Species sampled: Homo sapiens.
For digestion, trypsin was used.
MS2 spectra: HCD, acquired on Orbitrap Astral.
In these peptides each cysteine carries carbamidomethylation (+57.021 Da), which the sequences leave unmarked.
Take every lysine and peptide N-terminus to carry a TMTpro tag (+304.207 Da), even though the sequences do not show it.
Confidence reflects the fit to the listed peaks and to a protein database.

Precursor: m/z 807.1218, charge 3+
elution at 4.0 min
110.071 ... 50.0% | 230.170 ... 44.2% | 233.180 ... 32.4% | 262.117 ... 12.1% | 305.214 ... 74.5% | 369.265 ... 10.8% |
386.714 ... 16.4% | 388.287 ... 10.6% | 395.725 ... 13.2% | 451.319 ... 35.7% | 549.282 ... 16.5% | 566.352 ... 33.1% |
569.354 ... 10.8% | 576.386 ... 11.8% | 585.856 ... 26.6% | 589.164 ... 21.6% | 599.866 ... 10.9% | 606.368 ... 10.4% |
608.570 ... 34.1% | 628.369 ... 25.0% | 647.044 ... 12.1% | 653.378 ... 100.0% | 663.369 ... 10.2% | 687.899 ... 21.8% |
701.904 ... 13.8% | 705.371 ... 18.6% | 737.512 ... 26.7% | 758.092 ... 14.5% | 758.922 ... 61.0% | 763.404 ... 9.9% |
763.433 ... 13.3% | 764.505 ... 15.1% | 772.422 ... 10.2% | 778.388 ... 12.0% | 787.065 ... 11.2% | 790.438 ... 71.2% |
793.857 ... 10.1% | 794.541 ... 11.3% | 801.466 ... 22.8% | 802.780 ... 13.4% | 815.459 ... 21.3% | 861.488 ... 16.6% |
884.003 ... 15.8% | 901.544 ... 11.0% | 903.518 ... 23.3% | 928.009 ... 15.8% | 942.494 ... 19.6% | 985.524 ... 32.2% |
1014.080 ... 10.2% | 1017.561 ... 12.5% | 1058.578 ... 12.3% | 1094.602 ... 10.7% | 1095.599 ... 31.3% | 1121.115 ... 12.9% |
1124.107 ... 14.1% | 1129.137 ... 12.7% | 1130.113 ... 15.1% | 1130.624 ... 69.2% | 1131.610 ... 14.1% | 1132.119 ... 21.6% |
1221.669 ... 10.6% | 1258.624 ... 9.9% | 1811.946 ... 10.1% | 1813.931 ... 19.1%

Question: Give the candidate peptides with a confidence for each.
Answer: KGPSGYGFNLHSDK, very strong

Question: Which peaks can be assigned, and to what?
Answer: 653.378 (y3) | 305.214 (cleaved tag) | 790.438 (y4) | 758.922 (b9 2+) | 110.071 (Imm-H) | 451.319 (y1) | 566.352 (y2) | 737.512 (b1) | 628.369 (b7 2+) | 903.518 (y5) | 815.459 (b10 2+) | 386.714 (y4-H2O 2+) | 884.003 (b11 2+) | 701.904 (b8 2+) | 395.725 (y4 2+) | 1017.561 (y6) | 262.117 (int. FN) | 794.541 (b2) | 599.866 (b6 2+) | 369.265 (b1 2+) | 1221.669 (y8) | 772.422 (y4-H2O)